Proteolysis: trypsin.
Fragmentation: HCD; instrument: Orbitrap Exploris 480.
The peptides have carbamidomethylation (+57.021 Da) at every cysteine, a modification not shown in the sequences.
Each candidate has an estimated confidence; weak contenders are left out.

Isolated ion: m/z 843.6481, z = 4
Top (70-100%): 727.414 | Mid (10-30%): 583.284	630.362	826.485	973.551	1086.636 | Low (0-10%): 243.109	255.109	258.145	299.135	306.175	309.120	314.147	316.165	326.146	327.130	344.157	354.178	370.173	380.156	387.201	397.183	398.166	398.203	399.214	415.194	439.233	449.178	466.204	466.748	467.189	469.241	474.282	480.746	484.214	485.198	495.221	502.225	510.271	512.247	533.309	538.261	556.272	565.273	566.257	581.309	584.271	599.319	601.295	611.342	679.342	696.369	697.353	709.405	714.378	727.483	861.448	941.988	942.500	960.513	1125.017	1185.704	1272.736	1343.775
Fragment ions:
474.282  b4
611.342  b5 +H
306.175  b5++
399.214  b6++ +W
480.746  b7++ +Y
258.145  y2-H2O
First choice: RAFVHWYVGEGM(ox)EEGEFSEAREDLAALEK (prob. 60%)